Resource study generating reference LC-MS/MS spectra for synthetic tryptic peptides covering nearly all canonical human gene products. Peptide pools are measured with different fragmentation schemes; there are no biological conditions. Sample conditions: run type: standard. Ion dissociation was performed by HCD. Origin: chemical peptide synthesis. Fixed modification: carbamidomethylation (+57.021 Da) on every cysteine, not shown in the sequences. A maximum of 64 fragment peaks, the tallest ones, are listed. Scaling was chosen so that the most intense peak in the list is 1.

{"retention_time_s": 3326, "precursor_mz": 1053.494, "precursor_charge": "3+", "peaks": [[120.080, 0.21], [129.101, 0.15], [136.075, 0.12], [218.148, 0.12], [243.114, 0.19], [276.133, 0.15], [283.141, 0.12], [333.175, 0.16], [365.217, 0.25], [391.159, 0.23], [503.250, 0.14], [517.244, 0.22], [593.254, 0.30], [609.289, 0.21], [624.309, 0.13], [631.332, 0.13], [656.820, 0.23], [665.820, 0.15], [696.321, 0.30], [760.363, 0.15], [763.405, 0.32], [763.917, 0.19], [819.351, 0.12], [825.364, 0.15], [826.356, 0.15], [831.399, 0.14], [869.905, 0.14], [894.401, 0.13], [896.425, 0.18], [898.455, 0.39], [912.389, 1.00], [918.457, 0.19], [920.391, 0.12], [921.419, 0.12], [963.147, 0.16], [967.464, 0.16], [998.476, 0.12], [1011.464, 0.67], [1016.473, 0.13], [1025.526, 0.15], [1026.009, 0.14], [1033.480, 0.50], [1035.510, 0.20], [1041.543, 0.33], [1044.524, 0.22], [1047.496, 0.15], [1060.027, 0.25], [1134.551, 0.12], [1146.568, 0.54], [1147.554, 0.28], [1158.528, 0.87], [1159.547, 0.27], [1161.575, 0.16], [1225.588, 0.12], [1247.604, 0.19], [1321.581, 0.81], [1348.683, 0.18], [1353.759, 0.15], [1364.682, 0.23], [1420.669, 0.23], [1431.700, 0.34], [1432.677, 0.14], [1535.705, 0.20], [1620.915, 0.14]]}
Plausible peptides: {"ITCKQECLITTFQDVYFVSESFEDAK": "very strong, 99%"}
Cleavages seen: 18 of 25; Observed mass: 3157.460 Da; Order not fixed by the main ion series: I1-Q5, F12-Q13, F22-E23, A25-K26
Peak identities: {"120.080": "imm(F)", "129.101": "y1-H2O", "136.075": "imm(Y)", "218.148": "y2", "276.133": "internal-FQ", "333.175": "y3", "391.159": "internal-FQD", "517.244": "b8(2+)", "609.289": "y5", "624.309": "b10(2+)", "631.332": "b5", "665.820": "b11-H2O(2+)", "696.321": "y6", "760.363": "b6", "825.364": "y7", "869.905": "b14(2+)", "894.401": "y8-H2O", "912.389": "y8", "920.391": "b7", "1011.464": "y9", "1016.473": "b8-NH3", "1033.480": "b8", "1047.496": "precursor-H2O(3+)", "1146.568": "b9", "1158.528": "y10", "1247.604": "b10", "1321.581": "y11", "1348.683": "b11", "1420.669": "y12", "1535.705": "y13"}